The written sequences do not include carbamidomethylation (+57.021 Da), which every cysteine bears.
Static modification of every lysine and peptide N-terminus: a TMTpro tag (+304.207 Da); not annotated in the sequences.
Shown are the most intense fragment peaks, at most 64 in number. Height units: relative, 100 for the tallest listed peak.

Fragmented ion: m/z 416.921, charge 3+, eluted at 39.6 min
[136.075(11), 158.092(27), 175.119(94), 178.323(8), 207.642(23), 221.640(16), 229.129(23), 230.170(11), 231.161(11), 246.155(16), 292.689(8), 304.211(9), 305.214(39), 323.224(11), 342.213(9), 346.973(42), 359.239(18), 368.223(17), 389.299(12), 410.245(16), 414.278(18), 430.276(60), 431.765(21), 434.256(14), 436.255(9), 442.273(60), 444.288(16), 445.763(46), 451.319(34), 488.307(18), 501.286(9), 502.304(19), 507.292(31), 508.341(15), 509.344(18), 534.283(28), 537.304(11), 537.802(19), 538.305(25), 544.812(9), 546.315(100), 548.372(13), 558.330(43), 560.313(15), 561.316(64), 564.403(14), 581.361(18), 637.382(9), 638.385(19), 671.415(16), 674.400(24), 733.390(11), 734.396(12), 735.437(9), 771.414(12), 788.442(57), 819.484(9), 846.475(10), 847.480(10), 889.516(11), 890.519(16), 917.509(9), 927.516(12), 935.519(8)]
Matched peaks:
* 158.092 = y1-NH3
* 175.119 = y1
* 229.129 = y2-NH3
* 231.161 = b1^2+
* 246.155 = y2
* 305.214 = whole tag
* 342.213 = y3-NH3
* 359.239 = y3
* 410.245 = b4^2+
* 430.276 = y4
* 445.763 = b5^2+
* 502.304 = b6^2+
* 558.330 = b2-NH3
* 561.316 = y5
* 671.415 = b3-NH3
* 674.400 = y6
* 771.414 = y7-NH3
* 788.442 = y7
* 819.484 = b4
* 890.519 = b5
ID: RNLMALAR
Assignment confidence: 99%
Modifications: only the fixed ones
Formula: C47[13C]7H98N16[15N]2O13S
Theoretical neutral mass: 1247.7457 Da
Matched intensity: 44%
From protein: Synaptic vesicle membrane protein VAT-1 homolog (VAT1, Q99536)
Residues: 296-303
Taxon: Homo sapiens
Observed mass: 1247.741 Da

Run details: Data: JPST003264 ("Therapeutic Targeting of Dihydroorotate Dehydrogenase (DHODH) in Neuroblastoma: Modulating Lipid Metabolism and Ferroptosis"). Source organism: Homo sapiens. Experimental condition: strain: SK-N-BE(2)C; material: cells; medium: DMEM with 10% fetal bovine serum; mixed conditions: Regorafenib vs DMSO vehicle, DHODH shRNA knockdown vs LacZ control; fraction: fraction 7. Protease used: trypsin. The peptide ions were fragmented by HCD; the mass spectrometer was Orbitrap Fusion Lumos.